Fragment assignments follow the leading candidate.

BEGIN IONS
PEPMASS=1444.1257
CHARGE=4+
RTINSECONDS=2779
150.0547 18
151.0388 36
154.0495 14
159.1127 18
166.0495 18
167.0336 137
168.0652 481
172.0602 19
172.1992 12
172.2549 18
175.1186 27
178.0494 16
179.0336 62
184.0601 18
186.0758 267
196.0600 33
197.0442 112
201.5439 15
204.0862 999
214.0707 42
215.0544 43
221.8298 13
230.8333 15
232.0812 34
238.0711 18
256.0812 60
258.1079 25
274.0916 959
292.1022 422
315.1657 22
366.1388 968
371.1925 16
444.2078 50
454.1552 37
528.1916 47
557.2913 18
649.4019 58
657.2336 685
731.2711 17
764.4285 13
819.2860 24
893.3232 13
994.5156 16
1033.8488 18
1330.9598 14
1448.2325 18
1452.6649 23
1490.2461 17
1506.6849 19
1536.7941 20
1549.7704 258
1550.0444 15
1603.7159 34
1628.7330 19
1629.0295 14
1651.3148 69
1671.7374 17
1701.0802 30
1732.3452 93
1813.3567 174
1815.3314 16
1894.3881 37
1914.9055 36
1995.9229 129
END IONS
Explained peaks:
175.12 y1
649.40 y5
764.43 y6
994.52 y8
315.17 b3
444.21 b4
557.29 b5
159.11 a2
168.07 HexNAc-2H2O
186.08 HexNAc-H2O
204.09 HexNAc
274.09 NeuAc-H2O
292.10 NeuAc
366.14 HexHexNAc
528.19 Hex2HexNAc
657.23 HexHexNAcNeuAc
1448.23 Y0++
1549.77 Y1++
1651.31 Y2++
1732.35 Y3++
1813.36 Y4++
1894.39 Y5++
258.11 internal-QE
371.19 internal-QEI
Best match: SVQEIQATFFYFTPNKTEDTIFLR plus an N-glycan near 2878 Da; its composition is open (90%)

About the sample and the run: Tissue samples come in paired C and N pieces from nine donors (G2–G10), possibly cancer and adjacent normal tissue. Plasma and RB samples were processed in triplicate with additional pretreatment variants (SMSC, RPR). Sample details: material: plasma. The digestion used trypsin. The spectra were recorded with HCD fragmentation.